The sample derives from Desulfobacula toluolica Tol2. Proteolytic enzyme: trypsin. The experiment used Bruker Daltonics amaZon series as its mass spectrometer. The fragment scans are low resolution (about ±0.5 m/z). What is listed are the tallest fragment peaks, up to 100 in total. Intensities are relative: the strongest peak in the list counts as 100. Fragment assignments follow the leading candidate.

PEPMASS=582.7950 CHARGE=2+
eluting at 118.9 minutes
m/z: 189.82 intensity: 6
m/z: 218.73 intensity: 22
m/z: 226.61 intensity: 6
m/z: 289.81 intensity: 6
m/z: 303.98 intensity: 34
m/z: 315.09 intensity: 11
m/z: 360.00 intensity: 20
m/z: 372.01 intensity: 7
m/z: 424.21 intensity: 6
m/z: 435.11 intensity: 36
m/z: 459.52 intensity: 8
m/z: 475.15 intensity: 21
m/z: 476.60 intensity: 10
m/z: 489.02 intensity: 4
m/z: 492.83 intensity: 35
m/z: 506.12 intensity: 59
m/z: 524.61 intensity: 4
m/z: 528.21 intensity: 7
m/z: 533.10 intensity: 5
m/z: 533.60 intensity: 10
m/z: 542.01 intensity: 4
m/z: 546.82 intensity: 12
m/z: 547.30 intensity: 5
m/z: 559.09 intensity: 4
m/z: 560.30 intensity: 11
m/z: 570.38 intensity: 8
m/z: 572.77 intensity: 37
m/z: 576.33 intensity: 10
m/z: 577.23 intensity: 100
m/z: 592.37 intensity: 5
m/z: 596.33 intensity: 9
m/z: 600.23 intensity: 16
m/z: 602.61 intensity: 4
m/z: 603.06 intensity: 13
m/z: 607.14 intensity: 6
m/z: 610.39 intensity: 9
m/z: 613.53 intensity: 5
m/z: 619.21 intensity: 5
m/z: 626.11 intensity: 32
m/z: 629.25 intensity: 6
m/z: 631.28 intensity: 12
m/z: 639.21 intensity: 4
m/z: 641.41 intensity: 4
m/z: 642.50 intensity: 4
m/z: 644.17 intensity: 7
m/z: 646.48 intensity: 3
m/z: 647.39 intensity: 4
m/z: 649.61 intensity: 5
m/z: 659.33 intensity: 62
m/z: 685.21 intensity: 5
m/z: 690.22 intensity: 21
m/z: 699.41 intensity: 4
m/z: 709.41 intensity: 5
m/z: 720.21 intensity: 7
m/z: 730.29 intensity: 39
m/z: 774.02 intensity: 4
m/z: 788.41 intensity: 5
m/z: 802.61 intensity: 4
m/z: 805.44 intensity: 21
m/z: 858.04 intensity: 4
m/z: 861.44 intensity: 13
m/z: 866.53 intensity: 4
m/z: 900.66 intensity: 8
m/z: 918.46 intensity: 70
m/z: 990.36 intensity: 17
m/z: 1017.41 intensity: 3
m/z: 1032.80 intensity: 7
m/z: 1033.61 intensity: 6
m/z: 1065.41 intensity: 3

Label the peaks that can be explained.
[(303.98, "y2"), (435.11, "y3"), (506.12, "y4"), (577.23, "y5"), (690.22, "y6"), (805.44, "y7"), (918.46, "y8"), (1065.41, "y9"), (360.00, "b3"), (475.15, "b4"), (659.33, "b6"), (730.29, "b7"), (861.44, "b8"), (990.36, "b9"), (489.02, "y4-NH3"), (559.09, "y5-H2O"), (570.38, "b5-H2O"), (641.41, "b6-H2O"), (631.28, "a6")]

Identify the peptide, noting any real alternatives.
VFLDLAAMER (99%)

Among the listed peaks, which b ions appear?
b3, b4, b6, b7, b8 and b9.

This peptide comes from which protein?
Rbr6: putative rubrerythrin (rbr6, K0NJA7), residues 124 to 133.